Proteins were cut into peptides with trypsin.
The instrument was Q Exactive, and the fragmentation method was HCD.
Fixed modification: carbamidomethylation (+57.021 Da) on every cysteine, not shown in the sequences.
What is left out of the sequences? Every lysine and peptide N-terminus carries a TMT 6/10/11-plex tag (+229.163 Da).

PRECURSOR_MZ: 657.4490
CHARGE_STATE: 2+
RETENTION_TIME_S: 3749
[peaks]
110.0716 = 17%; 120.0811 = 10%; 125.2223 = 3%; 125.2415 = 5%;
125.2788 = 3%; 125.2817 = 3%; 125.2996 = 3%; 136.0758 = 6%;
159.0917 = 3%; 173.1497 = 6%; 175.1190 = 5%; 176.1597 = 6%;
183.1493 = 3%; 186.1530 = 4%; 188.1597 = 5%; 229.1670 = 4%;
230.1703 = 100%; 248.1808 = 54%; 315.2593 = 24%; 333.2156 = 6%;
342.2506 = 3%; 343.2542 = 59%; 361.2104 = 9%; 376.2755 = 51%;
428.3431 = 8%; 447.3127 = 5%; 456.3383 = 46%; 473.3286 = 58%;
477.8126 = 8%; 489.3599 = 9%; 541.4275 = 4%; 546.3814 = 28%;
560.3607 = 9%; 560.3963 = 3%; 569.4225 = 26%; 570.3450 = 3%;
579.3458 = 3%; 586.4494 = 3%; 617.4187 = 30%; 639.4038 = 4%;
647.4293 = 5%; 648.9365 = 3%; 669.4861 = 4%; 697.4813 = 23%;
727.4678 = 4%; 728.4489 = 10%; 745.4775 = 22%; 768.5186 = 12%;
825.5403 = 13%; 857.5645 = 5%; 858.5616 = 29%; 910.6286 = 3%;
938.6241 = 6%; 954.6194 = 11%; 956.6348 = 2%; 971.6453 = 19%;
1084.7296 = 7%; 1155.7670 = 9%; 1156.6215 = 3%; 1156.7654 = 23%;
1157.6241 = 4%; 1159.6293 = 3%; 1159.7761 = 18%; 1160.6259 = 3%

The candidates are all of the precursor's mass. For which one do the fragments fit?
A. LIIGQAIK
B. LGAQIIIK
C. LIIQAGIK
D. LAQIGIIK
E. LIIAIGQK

C: LIIQAGIK.

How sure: 99%
Ions assigned:
ion	m/z
y1	376.2755
y2	489.3599
y3	546.3814
y4	617.4187
y5	745.4775
y6	858.5616
y7	971.6453
b1	343.2542
b2	456.3383
b3	569.4225
b4	697.4813
b5	768.5186
b6	825.5403
b7	938.6241
y5-NH3	728.4489
y7-NH3	954.6194
y7-NH3^2	477.8126
a1	315.2593
a2	428.3431
a3	541.4275
a4	669.4861
a7	910.6286
prec-NH3^2	648.9365
cleaved tag	230.1703